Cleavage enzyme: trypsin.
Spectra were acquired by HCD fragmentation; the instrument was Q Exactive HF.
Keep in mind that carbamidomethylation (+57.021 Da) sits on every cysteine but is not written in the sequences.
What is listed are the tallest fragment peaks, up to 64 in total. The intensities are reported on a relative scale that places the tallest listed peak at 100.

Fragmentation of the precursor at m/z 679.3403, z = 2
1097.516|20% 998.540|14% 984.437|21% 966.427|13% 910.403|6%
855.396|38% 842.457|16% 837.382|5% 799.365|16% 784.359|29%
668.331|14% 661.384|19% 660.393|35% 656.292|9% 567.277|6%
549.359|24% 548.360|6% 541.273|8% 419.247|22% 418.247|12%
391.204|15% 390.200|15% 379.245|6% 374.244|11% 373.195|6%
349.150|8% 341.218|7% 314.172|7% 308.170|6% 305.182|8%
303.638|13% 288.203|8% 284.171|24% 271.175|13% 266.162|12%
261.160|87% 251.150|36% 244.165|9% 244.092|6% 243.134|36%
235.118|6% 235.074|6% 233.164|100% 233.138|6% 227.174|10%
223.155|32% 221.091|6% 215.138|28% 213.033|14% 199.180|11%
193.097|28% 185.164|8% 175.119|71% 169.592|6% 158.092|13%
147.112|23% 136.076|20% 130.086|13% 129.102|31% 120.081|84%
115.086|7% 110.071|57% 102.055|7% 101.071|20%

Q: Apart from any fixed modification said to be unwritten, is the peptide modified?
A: Modifications to report: none.

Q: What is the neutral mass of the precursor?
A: That works out to 1356.666 Da: (m/z − 1.00728) × 2.

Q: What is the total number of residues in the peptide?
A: 12 residues in total.

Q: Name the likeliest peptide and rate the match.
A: FLLEAGADQEHK 0.99

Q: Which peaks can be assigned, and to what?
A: 101.071 immonium Q, 102.055 immonium E, 110.071 immonium H, 120.081 immonium F, 129.102 y1-H2O, 130.086 y1-NH3, 147.112 y1, 199.180 LL-CO internal, 215.138 LE-CO internal, 227.174 LL internal, 233.164 a2, 243.134 LE internal, 244.092 DQ internal, 261.160 b2, 266.162 y2-H2O, 284.171 y2, 314.172 LEA internal, 374.244 b3, 541.273 y4, 656.292 y5, 784.359 y7, 837.382 y8-H2O, 855.396 y8, 966.427 y9-H2O, 984.437 y9, 1097.516 y10